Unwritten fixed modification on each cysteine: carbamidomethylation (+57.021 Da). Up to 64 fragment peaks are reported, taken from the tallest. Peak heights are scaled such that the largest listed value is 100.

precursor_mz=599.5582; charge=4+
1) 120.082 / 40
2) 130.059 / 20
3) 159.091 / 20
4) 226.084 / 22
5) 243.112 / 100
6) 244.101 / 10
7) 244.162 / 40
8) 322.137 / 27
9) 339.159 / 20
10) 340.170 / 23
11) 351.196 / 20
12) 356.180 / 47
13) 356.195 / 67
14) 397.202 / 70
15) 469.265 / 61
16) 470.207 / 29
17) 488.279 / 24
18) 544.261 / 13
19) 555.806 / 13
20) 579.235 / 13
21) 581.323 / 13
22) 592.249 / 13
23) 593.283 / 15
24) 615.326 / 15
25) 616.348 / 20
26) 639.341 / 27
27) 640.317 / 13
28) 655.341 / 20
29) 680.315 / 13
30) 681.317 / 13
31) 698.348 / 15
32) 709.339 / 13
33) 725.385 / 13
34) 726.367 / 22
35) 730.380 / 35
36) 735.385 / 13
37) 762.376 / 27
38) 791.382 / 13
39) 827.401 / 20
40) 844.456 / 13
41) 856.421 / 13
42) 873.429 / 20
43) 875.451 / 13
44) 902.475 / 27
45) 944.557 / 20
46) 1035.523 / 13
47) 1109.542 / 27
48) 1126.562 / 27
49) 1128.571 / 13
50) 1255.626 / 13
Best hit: NQLIEQFPGIEPWLNQIMPK (0.90)
Precursor mass error: -15.4 ppm; Intensity explained: 49%; Bond coverage: 10 of 19; Taxon: Homo sapiens; Neutral mass: 2394.204 Da
What each peak is:
1) 120.082 / 40 <imm. F>
2) 130.059 / 20 <?>
3) 159.091 / 20 <imm. W>
4) 226.084 / 22 <b2-NH3+>
5) 243.112 / 100 <b2+>
6) 244.101 / 10 <?>
7) 244.162 / 40 <y2+>
8) 322.137 / 27 <?>
9) 339.159 / 20 <b3-NH3+>
10) 340.170 / 23 <?>
11) 351.196 / 20 <?>
12) 356.180 / 47 <?>
13) 356.195 / 67 <b3+>
14) 397.202 / 70 <PGIE internal>
15) 469.265 / 61 <b4+>
16) 470.207 / 29 <?>
17) 488.279 / 24 <y4+>
18) 544.261 / 13 <?>
19) 555.806 / 13 <?>
20) 579.235 / 13 <?>
21) 581.323 / 13 <?>
22) 592.249 / 13 <?>
23) 593.283 / 15 <?>
24) 615.326 / 15 <?>
25) 616.348 / 20 <y5+>
26) 639.341 / 27 <?>
27) 640.317 / 13 <?>
28) 655.341 / 20 <?>
29) 680.315 / 13 <?>
30) 681.317 / 13 <?>
31) 698.348 / 15 <?>
32) 709.339 / 13 <b6-NH3+>
33) 725.385 / 13 <?>
34) 726.367 / 22 <b6+>
35) 730.380 / 35 <y6+>
36) 735.385 / 13 <?>
37) 762.376 / 27 <?>
38) 791.382 / 13 <?>
39) 827.401 / 20 <?>
40) 844.456 / 13 <?>
41) 856.421 / 13 <b7-NH3+>
42) 873.429 / 20 <b7+>
43) 875.451 / 13 <?>
44) 902.475 / 27 <?>
45) 944.557 / 20 <?>
46) 1035.523 / 13 <?>
47) 1109.542 / 27 <?>
48) 1126.562 / 27 <?>
49) 1128.571 / 13 <?>
50) 1255.626 / 13 <y10+>

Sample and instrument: Material from Homo sapiens was analysed. The protease here was trypsin. What were the spectra measured on? TripleTOF 5600.